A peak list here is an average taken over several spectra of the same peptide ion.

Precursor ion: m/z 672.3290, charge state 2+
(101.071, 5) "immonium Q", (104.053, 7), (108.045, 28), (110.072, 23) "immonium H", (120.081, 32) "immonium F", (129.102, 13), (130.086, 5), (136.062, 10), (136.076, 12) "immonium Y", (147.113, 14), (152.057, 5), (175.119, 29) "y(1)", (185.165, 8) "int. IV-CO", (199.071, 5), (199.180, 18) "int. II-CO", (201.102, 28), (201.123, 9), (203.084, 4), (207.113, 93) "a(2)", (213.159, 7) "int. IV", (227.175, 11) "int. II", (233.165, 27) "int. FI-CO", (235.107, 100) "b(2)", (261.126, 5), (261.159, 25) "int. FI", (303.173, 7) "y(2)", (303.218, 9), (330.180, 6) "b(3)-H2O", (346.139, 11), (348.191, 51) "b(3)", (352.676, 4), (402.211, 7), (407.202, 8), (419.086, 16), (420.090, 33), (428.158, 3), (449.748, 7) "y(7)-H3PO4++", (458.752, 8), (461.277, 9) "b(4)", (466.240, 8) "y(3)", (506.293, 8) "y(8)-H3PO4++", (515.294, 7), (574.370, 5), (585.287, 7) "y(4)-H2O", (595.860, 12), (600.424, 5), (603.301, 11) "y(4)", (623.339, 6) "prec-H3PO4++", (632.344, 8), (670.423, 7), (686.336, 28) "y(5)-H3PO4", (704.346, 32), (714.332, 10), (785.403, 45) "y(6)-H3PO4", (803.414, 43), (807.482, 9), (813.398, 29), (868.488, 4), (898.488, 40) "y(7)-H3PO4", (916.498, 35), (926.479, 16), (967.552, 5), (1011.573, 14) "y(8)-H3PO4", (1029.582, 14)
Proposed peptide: SFIIVT(ph)HYQR [55%]; or S(ph)FIIVTHYQR [45%]
Species: Escherichia coli

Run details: Sample from Escherichia coli. Ions fragmented via HCD.